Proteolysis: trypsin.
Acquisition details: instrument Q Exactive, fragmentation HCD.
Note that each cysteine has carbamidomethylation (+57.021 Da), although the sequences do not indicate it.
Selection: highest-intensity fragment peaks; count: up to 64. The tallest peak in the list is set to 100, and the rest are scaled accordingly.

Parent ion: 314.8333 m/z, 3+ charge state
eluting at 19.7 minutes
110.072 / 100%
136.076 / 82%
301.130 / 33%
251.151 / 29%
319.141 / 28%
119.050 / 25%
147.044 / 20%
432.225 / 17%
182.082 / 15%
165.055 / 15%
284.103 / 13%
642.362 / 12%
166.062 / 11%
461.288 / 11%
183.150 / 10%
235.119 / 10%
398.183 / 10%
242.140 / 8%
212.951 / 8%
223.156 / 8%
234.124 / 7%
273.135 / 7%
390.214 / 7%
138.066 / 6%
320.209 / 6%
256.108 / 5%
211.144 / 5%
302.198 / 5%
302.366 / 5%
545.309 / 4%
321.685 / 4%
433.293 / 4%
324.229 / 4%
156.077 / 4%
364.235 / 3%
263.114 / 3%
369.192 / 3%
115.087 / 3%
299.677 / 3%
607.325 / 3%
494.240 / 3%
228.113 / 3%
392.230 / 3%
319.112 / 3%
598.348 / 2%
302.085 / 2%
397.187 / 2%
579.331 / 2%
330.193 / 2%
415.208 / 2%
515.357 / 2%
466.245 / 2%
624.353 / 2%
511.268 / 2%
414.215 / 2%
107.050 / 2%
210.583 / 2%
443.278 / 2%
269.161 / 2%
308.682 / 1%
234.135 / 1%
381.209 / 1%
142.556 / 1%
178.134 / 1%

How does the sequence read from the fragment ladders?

The precursor's neutral mass is 941.478 Da, given m/z 314.8333 and charge 3+.

Here is the y series, read from the C-terminus and starting from water plus a proton (19.018):
y1 182.082: +163.064 = Y
y2 319.141: +137.059 = H
y3 432.225: +113.084 = L/I
y4 545.309: +113.084 = L/I
y5 642.362: +97.053 = P
Delta mass, final y ion to intact peptide (MH+): 300.12 = perhaps H + Y, or N + W (order unknown)

b fragments, read from the N-terminus, starting with one proton (1.007):
b2 301.130: +300.123 = perhaps H + Y, or N + W (order unknown)
b3 398.183: +97.053 = P
b4 511.268: +113.085 = L/I
b5 624.353: +113.085 = L/I
Taking water and the last b ion from MH+ leaves 300.12 = perhaps H + Y, or N + W (order unknown)

Result: [300.123]PLLHY, incomplete where a mass is shown. Read L as L or I.

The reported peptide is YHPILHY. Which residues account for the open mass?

The gap of 300.123 is YH, calculated 300.122.
Whole peptide: calculated 941.476 Da, measured 941.478.

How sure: 99%
Fragment matches:
* 182.082 = y1 +Y
* 319.141 = y2 +H
* 432.225 = y3 +L
* 545.309 = y4 +I
* 642.362 = y5 +P
* 321.685 = y5++
* 390.214 = y6++ +H
* 301.130 = b2 +YH
* 398.183 = b3 +P
* 511.268 = b4 +I
* 624.353 = b5 +L
* 381.209 = b6++ +H
* 414.215 = y3-H2O
* 273.135 = a2
* 183.150 = internal PI-CO
* 211.144 = internal PI
* 223.156 = internal LH-CO
* 235.119 = internal HP
* 251.151 = internal LH
* 324.229 = internal PIL
* 364.235 = internal ILH
* 461.288 = internal HPIL
* 110.072 = Imm-H
* 136.076 = Imm-Y